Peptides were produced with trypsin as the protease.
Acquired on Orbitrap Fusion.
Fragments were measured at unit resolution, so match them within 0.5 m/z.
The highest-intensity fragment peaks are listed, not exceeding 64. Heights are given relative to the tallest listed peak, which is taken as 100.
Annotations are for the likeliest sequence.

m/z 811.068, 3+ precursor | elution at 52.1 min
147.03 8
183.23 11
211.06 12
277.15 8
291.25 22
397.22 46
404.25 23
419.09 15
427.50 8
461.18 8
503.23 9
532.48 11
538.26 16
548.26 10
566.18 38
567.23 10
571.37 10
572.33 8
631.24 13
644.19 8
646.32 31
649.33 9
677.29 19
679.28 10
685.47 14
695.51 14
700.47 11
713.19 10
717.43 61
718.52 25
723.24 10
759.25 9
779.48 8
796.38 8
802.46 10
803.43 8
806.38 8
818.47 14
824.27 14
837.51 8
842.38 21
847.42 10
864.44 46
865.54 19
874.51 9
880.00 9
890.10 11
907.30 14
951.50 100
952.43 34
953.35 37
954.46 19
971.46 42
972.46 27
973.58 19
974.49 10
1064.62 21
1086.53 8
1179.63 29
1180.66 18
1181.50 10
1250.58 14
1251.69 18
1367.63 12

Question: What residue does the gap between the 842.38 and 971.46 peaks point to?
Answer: A difference of 129.08 is observed; it matches glutamate (E), residue mass 129.04.

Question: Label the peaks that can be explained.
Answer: 147.03 y1, 291.25 y3, 404.25 y4, 538.26 a5, 548.26 b5-H2O, 566.18 b5, 567.23 b5 isotope, 646.32 y6, 717.43 y7, 718.52 y7 isotope, 842.38 b7, 847.42 y8-NH3, 864.44 y8, 865.54 y8 isotope, 951.50 y9, 952.43 y9 isotope, 953.35 b8-H2O, 954.46 b8-H2O isotope, 971.46 b8, 972.46 b8 isotope, 1064.62 y10, 1179.63 y11, 1180.66 y11 isotope, 1250.58 y12, 1367.63 b12

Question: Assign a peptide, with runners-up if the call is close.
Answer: {"FTM(+15.99)GLFEEPLADLSFANQLGSK": "99%"}